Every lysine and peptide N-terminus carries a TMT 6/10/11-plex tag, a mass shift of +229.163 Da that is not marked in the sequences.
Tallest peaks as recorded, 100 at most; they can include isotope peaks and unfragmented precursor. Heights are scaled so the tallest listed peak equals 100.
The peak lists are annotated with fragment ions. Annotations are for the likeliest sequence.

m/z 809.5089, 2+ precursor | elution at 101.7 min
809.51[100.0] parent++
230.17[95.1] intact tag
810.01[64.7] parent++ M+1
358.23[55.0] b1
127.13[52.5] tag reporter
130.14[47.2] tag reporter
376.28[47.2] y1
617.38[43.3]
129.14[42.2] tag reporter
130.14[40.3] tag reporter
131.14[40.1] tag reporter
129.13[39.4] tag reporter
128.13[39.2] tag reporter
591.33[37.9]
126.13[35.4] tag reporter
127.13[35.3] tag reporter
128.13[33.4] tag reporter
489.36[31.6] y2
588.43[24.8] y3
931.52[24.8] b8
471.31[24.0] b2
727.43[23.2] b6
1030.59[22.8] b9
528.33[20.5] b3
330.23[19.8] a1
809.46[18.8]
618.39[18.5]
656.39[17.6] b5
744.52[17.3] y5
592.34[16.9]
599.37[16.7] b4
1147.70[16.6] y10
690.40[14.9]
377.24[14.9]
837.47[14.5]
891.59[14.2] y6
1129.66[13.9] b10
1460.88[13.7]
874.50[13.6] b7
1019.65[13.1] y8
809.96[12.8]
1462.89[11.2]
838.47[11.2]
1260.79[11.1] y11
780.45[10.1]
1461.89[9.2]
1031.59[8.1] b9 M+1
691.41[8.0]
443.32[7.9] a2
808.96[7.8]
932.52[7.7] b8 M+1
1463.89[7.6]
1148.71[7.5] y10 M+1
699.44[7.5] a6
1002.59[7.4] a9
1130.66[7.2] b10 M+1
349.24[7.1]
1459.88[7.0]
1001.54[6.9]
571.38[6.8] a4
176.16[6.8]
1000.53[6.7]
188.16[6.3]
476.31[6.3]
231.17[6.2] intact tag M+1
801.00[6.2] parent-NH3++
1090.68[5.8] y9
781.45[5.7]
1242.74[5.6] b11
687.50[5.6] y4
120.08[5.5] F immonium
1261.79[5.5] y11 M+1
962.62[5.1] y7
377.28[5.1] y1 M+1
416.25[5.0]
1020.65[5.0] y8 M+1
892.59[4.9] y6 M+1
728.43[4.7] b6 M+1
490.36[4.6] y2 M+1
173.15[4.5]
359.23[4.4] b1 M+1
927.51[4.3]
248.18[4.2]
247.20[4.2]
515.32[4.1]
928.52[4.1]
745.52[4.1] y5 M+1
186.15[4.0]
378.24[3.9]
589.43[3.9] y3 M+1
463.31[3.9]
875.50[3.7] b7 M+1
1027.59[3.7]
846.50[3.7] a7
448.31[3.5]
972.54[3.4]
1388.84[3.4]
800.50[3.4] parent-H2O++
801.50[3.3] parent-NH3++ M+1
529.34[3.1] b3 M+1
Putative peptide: QLGAGAFGVVLK
Estimated confidence: firm
Calculated mass: 1617.0020 Da
Share of listed intensity explained: 77%
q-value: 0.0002
Precursor neutral mass: 1617.003 Da
Order taken from the database: none

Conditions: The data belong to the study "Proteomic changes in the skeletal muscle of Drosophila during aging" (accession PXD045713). Taxonomy: Drosophila melanogaster. The sample: run type: fraction series; strain: w1118; material: thorax (skeletal muscle), male; mixed conditions: age 1 week and 8 weeks; fraction: 13. Cleaved with trypsin. Fragmentation was carried out by HCD, with Orbitrap Fusion as the instrument.